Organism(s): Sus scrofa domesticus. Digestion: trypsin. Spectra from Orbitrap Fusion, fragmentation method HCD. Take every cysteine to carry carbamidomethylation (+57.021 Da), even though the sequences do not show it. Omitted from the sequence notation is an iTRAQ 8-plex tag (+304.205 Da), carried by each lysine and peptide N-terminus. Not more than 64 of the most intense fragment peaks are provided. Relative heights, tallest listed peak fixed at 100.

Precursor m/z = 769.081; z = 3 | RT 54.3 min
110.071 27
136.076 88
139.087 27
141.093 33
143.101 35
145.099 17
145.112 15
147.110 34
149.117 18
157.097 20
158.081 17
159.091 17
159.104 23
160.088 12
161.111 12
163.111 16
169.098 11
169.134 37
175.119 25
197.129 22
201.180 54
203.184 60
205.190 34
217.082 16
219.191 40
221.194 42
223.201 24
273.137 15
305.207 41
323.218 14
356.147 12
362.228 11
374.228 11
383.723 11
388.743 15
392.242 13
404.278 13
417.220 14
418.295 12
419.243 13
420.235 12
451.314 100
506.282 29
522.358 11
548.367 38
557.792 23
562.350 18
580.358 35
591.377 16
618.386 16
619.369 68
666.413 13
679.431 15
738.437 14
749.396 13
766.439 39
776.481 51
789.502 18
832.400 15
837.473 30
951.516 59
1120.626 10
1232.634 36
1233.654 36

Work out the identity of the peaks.
imm Y: 136.076
y4²⁺: 388.743
b1: 392.242
y1: 451.314
b2: 506.282
y2-H2O: 562.350
y2: 580.358
a3: 591.377
b3: 619.369
y3: 679.431
a4: 738.437
b4: 766.439
y4: 776.481
b5: 837.473
b6: 951.516
y8: 1120.626

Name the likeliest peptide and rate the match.
SNLFANYAGADTPVEK
Conf.: 0.99
Other contenders: none

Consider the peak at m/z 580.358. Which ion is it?
The identity of the m/z 580.358 peak is y2: the last 2 residues (EK), charge 1+.